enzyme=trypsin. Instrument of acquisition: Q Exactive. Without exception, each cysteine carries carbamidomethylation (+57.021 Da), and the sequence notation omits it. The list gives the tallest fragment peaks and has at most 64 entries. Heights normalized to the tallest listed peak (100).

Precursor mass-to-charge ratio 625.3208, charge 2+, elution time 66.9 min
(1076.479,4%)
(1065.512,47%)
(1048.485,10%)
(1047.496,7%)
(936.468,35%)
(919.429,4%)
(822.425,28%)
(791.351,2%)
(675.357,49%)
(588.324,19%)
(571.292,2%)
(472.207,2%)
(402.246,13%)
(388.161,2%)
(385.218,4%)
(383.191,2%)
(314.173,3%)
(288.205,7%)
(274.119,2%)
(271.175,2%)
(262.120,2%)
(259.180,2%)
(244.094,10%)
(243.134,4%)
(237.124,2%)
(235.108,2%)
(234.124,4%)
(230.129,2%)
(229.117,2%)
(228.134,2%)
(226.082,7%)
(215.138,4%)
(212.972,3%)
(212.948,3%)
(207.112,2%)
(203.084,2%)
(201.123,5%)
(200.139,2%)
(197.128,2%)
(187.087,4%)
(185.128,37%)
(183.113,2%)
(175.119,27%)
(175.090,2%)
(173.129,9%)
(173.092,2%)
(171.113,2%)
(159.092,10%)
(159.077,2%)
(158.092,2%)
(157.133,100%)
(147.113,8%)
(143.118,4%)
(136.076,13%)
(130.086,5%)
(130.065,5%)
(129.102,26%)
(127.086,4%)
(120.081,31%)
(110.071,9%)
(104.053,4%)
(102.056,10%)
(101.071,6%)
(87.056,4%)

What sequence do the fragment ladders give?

Precursor record: m/z 625.3208 | charge 2+ | neutral mass 1248.627 Da.

In the y series, reading runs from the C-terminus and begins at water plus a proton (19.018):
y1 175.119: +156.101 = R
y2 288.205: +113.086 = L/I
y3 402.246: +114.041 = N
y4 588.324: +186.078 = W
y5 675.357: +87.033 = S
y6 822.425: +147.068 = F
y7 936.468: +114.043 = N
y8 1065.512: +129.044 = E
Interval from the last y ion to the full peptide (MH+): 184.12 = perhaps A + L/I (order unknown)

b ladder (N-terminus first), start = proton (1.007):
b2 185.128: +184.121 = perhaps A + L/I (order unknown)
b3 314.173: +129.045 = E

Partial sequence: <gap 184.121>ENFSWNLR. Any L could be I.

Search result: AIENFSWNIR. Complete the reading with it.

184.121: AI, 184.121 by calculation
Whole peptide: calculated 1248.625 Da, measured 1248.627.

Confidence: 0.99
Interpreted peaks: a2 157.133; y5 675.357; y8 1065.512; b2 185.128; y7 936.468; imm. F 120.081; y6 822.425; y1 175.119; y4 588.324; y3 402.246; imm. W 159.092; y8-NH3 1048.485; imm. E 102.056; internal-EN 244.094; internal-EN-H2O 226.082; y2 288.205; y8-H2O 1047.496; imm. N 87.056; y3-NH3 385.218; internal-IE 243.134; internal-IE-CO 215.138; internal-NF-CO 234.124; b3 314.173; internal-NI 228.134; internal-SW 274.119; internal-NI-CO 200.139; y1-NH3 158.092; y2-NH3 271.175; internal-FS 235.108; internal-FS-CO 207.112; internal-NF 262.120; internal-SWN 388.161